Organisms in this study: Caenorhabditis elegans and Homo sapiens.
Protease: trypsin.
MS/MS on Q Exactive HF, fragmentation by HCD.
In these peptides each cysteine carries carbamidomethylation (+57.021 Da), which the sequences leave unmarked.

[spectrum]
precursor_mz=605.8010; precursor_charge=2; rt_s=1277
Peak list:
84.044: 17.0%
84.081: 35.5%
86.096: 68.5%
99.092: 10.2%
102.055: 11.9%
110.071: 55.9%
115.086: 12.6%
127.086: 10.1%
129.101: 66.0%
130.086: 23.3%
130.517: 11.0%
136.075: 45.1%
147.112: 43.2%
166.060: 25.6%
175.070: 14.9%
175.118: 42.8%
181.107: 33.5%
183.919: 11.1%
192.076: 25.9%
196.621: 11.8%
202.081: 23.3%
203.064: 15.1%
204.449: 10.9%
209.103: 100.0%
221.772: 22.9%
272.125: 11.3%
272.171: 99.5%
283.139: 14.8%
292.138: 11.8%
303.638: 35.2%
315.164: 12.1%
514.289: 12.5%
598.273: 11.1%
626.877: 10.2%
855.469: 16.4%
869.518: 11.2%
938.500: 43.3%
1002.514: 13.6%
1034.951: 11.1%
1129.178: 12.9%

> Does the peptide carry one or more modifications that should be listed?
Yes. The peptide carries the following: oxidation on M3.

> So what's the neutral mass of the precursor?
With 1.00728 as the proton mass, (m/z − 1.00728) × 2 = 1209.587 Da.

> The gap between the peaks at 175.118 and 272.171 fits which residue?
That is a gap of 97.053, so it matches proline (P) (residue mass 97.053).

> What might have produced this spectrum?
AHM[Oxidation]NNIIEPR
Confidence: confident, 99%
Competing matches: -

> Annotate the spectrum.
175.118 -> y1, 272.171 -> y2, 514.289 -> y4, 855.469 -> y7, 1002.514 -> y8, 209.103 -> b2, 938.500 -> y8-CH4SO, 292.138 -> b3-CH4SO, 181.107 -> a2, 84.044 -> immonium E-H2O, 86.096 -> immonium L/I, 102.055 -> immonium E, 110.071 -> immonium H

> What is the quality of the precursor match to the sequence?
Calculation gives m/z 605.8035, hence an error of -4.1 ppm.

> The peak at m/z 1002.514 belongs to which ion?
m/z 1002.514: y8, the last 8 residues (MNNIIEPR), charge 1+.